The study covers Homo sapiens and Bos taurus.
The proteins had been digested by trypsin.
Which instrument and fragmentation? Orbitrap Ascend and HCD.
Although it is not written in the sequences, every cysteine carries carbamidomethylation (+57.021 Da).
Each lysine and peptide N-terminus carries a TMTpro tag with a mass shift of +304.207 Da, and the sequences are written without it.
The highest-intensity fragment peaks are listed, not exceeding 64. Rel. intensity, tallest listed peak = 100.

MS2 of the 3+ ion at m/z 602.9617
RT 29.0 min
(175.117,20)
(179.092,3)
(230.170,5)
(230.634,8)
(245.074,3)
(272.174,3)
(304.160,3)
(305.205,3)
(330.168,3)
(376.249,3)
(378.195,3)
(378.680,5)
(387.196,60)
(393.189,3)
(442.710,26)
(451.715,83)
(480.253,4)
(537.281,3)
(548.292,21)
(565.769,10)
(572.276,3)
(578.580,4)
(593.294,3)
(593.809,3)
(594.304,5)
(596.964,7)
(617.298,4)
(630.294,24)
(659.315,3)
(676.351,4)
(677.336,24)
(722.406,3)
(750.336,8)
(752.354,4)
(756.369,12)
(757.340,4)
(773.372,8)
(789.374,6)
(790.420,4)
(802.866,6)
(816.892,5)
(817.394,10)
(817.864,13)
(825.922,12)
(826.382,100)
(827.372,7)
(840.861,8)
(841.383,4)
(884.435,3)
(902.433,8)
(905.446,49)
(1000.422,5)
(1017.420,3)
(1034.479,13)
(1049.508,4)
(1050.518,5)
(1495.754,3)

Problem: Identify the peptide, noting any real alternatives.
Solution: AGDEIDEPSERER
Confidence in the match: 99%

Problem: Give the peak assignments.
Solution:
- y1 +R, 175.117
- y2 +E, 304.160
- y3(2+) +R, 230.634
- y6 +PSE, 773.372
- y6(2+), 387.196
- y7 +E, 902.433
- y7(2+), 451.715
- y9(2+) +ID, 565.769
- y10(2+) +E, 630.294
- b1 +A, 376.249
- b3 +GD, 548.292
- b4 +E, 677.336
- b5 +I, 790.420
- b6 +D, 905.446
- b7 +E, 1034.479
- b11(2+), 752.354
- b12(2+) +E, 816.892
- y4-NH3, 572.276
- y5-NH3, 659.315
- y6-NH3, 756.369
- y6-H2O(2+), 378.195
- y6-NH3(2+), 378.680
- y7-H2O(2+), 442.710
- y8-NH3, 1000.422
- p-H2O(3+), 596.964
- internal DE, 245.074

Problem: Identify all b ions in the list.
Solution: b1, b3, b4, b5, b6, b7, b11 and b12.

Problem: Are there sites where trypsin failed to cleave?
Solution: Missed cleavage count: 1; located after R11.

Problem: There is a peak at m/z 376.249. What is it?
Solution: The ion b1 gives the peak at m/z 376.249; it corresponds to the first residue (A), charge 1+.

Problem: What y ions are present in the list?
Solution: y1, y2, y3, y6, y7, y9 and y10.